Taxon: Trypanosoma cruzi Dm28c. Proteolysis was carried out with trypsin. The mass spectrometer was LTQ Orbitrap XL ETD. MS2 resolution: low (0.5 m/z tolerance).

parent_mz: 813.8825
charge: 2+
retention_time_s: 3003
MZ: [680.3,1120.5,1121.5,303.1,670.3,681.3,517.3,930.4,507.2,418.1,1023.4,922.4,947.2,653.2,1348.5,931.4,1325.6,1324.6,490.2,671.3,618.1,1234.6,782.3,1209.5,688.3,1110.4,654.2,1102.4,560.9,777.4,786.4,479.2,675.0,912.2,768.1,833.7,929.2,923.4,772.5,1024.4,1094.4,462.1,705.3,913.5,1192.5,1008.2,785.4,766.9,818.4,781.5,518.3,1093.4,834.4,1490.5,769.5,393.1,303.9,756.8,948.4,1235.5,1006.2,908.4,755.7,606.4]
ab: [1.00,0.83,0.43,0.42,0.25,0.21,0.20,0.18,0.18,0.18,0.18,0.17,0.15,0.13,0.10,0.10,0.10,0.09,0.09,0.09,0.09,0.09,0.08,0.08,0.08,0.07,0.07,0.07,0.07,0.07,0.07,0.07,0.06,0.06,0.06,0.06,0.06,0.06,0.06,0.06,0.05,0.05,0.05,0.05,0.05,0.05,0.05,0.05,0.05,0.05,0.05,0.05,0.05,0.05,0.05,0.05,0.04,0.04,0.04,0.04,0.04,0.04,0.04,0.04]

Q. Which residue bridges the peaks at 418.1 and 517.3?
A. Gap of 99.2 observed, consistent with residue mass 99.1 for valine (V).

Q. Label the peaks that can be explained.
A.
ion	m/z
y2 +QR	303.1
y3 +D	418.1
y4 +V	517.3
y5 +Y	680.3
y7 +EI	922.4
y8 +T	1023.4
y9 +P	1120.5
y9²⁺	560.9
y10 +N	1234.6
y10²⁺	618.1
y11 +N	1348.5
b3 +FMN	393.1
b4 +N	507.2
b6 +PT	705.3
b9 +EIY	1110.4
b10 +V	1209.5
b11 +D	1324.6
y9-H2O	1102.4
b4-NH3	490.2
b6-NH3	688.3
b8-NH3	930.4
b9-NH3	1093.4
b10-NH3	1192.5
a4	479.2
y4 13C	518.3
y5 13C	681.3
y7 13C	923.4
b8-NH3 13C	931.4
y8 13C	1024.4
y9 13C	1121.5
y10 13C	1235.5
b11 13C	1325.6

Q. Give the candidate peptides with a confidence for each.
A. FMNNPTEIYVDQR (confident, 99%)

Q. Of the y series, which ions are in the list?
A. y2, y3, y4, y5, y7, y8, y9, y10 and y11.

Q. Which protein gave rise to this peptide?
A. RNA helicase (TCDM_04204, V5B1V6), residues 238 to 250.

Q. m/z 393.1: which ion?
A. Ion: b3. m/z: 393.1. Corresponds to the first 3 residues (FMN), charge 1+.

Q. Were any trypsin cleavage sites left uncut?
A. None.